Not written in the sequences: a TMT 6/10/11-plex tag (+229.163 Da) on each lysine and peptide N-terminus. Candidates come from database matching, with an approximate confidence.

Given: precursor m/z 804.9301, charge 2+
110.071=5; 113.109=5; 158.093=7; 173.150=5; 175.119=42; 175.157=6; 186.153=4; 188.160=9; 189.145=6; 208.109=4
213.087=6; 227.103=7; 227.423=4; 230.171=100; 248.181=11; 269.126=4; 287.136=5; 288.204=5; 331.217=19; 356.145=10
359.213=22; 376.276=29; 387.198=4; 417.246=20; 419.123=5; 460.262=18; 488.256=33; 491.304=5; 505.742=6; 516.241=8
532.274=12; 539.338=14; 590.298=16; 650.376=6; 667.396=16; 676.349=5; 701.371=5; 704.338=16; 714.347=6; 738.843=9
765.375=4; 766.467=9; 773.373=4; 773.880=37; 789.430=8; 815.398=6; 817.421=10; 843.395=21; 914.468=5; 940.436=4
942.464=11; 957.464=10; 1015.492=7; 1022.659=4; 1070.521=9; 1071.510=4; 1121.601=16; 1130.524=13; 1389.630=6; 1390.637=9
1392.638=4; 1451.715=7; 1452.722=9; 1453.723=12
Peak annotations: y1+ +K = 376.276, y2+ +Y = 539.338, y3+ +Q = 667.396, y4+ +V = 766.467, y7+ +PEE = 1121.601, b1+ +E = 359.213, b2+ +E = 488.256, b4+ +PE = 714.347, b5+ +E = 843.395, b6+ +V = 942.464, b7+ +Q = 1070.521, y3-NH3+ = 650.376, a1+ = 331.217, a2+ = 460.262, a5+ = 815.398, a6+ = 914.468, internal EPE = 356.145, intact tag = 230.171
Shortlist:
1. EEPEEVQYK, 99%
Elemental formula: C66[13C]8H115N13[15N]2O24 | Calculated monoisotopic mass: 1607.8448 Da | Precursor error: +0.5 ppm | Share of listed intensity explained: 47% | Backbone bonds with an ion: 7 of 8 | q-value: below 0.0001 | Measured neutral mass: 1607.846 Da

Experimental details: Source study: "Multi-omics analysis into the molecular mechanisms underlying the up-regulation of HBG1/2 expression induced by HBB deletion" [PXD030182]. The sample analysed here came from Homo sapiens. The study asks how homozygous knockout of HBB in the human erythroid progenitor cell line HUDEP2 leads to up-regulation of HBG1/2 (fetal globin). Wild-type and HBB-knockout cells (three biological replicates each) were compared by ATAC-seq, RNA-seq, TMT-labelled proteomics and TiO2-enriched phosphoproteomics. Recorded for this sample: strain: HUDEP2; material: cells; mixed conditions: wild type and HBB knockout. Cleavage enzyme: trypsin. Spectra were acquired by HCD fragmentation; the instrument was LTQ Orbitrap.